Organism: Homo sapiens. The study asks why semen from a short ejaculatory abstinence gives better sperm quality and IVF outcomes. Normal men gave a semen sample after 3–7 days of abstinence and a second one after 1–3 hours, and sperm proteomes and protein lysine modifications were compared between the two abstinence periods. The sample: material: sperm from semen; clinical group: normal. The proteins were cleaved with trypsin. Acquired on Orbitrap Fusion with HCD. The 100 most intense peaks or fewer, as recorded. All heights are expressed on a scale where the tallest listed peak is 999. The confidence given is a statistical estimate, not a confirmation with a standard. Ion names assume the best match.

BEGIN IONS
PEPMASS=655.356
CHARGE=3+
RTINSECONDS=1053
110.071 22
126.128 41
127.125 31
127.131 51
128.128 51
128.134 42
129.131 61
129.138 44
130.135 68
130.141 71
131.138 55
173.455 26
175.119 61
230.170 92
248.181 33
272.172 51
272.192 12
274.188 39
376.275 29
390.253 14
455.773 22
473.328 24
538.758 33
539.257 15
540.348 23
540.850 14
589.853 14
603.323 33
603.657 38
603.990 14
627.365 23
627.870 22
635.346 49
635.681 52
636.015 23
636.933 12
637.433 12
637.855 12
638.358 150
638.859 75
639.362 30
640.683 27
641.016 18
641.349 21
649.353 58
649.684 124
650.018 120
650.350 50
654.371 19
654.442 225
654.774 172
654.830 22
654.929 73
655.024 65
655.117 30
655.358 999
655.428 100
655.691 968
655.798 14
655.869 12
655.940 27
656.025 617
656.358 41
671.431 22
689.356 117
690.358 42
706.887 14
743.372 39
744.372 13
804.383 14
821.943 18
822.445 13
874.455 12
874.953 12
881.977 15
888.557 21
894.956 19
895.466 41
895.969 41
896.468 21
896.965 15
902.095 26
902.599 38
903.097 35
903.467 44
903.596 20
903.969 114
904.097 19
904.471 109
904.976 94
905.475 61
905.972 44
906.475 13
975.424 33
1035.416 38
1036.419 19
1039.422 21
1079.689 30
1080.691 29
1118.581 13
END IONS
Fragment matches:
175.119 → y1
689.356 → y5
804.383 → y6
455.773 → b4++
638.358 → b7++
706.887 → b8++
821.943 → b10++
649.353 → precursor-H2O+++
649.684 → precursor-NH3+++
655.358 → precursor+++
110.071 → immonium H
230.170 → whole tag
126.128 → tag reporter
127.125 → tag reporter
127.131 → tag reporter
128.128 → tag reporter
128.134 → tag reporter
129.131 → tag reporter
129.138 → tag reporter
130.135 → tag reporter
130.141 → tag reporter
131.138 → tag reporter
638.859 → b7++ M+1
639.362 → b7++ M+2
650.018 → precursor-NH3+++ M+1
650.350 → precursor-NH3+++ M+2
655.691 → precursor+++ M+1
690.358 → y5 M+1
822.445 → b10++ M+1
Suggested sequence: (tmt)-TK(tmt)AEHLDHVMFR + a sodium ion in place of a proton (+21.982 Da) (site open) (highly likely)
Protein: Phosphoacetylglucosamine mutase (PGM3, O95394)
Taxon: Homo sapiens
Measured neutral mass: 1963.046 Da